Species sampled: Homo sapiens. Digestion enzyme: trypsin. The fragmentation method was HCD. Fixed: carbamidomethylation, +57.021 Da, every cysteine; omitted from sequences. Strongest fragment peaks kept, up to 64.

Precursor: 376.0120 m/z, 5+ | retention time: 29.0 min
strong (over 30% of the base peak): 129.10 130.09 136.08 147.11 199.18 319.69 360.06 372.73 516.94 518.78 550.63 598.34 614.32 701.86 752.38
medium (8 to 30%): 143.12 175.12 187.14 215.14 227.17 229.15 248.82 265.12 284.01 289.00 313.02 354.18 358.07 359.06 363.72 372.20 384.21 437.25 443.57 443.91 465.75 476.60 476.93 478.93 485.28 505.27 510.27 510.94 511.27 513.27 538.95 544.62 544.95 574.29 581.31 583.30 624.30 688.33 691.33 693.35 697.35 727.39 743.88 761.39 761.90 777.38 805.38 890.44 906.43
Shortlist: {"IITNRLEYEARNQKK": "confident"}
Mods: none
Mass error: -4.8 ppm
Bond coverage: 8 of 14
Neutral mass: 1875.024 Da
Residues the ladder does not order: R5-L6, A10-K14
Ions assigned:
y13(3+) 550.63
y1-H2O 129.10
a2 199.18
y12(3+) 516.94
y6(2+) 372.73
immonium Y 136.08
y8(2+) 518.78
y1 147.11
y1-NH3 130.09
internal TNR 372.20
internal NRLE 513.27
internal ITNR 485.28
y7(2+) 437.25
y9-H2O(2+) 574.29
y8-NH3(2+) 510.27
y9(2+) 583.30
y11(3+) 478.93
b2 227.17
internal TNR-H2O 354.18
y6(3+) 248.82